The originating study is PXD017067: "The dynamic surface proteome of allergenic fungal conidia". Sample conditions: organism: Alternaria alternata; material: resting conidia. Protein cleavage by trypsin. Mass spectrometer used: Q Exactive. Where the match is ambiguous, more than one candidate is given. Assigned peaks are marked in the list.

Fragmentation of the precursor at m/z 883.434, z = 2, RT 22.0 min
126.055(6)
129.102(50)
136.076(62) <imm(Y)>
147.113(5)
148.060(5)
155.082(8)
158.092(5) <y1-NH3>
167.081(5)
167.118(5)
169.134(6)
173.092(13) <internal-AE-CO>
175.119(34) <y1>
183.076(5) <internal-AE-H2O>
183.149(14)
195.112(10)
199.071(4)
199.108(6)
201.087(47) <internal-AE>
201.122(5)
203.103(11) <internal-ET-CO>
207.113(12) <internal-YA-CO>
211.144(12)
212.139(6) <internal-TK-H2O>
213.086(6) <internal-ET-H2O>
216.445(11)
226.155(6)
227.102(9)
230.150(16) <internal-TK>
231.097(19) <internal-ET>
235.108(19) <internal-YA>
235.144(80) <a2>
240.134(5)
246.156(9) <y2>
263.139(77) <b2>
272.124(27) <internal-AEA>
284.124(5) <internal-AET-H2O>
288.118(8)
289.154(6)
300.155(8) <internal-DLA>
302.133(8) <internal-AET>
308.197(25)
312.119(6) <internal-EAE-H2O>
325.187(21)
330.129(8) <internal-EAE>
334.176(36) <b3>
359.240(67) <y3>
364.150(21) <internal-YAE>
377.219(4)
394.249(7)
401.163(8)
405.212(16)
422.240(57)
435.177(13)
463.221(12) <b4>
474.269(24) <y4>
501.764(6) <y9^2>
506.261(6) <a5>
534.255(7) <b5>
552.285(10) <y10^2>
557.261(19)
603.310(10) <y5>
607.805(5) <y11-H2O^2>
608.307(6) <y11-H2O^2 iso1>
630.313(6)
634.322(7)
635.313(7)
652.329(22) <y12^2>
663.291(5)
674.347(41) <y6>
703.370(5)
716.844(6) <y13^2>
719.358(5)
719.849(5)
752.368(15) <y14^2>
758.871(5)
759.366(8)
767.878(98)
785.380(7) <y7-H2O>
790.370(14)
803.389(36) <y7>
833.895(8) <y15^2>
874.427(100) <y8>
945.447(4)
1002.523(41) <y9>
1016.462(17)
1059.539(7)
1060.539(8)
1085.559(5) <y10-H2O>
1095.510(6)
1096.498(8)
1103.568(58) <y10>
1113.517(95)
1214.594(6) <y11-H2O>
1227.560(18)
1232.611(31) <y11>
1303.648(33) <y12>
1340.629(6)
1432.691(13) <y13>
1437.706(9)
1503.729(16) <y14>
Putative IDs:
1) VYAEAETKAEAEDLAR, 0.99
Modifications: none | Chemical formula: C75H120N20O29 | Theoretical neutral mass: 1764.8530 Da | Neutral mass: 1764.853 Da | Order taken from the database: none